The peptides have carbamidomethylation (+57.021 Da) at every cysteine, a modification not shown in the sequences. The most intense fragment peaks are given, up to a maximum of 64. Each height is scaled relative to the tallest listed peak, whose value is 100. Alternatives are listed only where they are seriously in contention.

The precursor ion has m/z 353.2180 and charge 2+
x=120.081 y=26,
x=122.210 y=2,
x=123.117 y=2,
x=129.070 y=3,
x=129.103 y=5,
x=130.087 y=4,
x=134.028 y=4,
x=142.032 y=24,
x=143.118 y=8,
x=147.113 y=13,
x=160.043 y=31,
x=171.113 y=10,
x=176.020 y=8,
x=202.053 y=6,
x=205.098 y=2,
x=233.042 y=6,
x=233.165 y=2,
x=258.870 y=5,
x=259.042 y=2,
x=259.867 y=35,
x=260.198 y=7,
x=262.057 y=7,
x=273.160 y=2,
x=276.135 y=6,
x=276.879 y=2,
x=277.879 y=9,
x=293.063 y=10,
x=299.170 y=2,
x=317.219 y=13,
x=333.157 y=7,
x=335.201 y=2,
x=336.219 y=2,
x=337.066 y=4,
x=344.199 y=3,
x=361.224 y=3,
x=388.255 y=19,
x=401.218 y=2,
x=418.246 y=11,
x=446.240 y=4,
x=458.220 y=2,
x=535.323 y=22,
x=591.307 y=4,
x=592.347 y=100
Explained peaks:
147.11: y1
260.20: y2
317.22: y3
388.26: y4
535.32: y5
592.35: y6
171.11: b2
446.24: b5
129.10: y1-18
130.09: y1-17
143.12: a2
418.25: a5
205.10: int. GF
276.14: int. GFA
333.16: int. GFAG
120.08: immonium F
Putative peptide: LGFAGLK
Match confidence: 0.99
Mass error: -0.9 ppm
Intensity explained: 58%
Backbone bonds with an ion: 6 of 6
Order not fixed by the main ion series: none

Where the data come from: Proteins were cut into peptides with trypsin. How were the spectra acquired? On LTQ Orbitrap Elite, using HCD.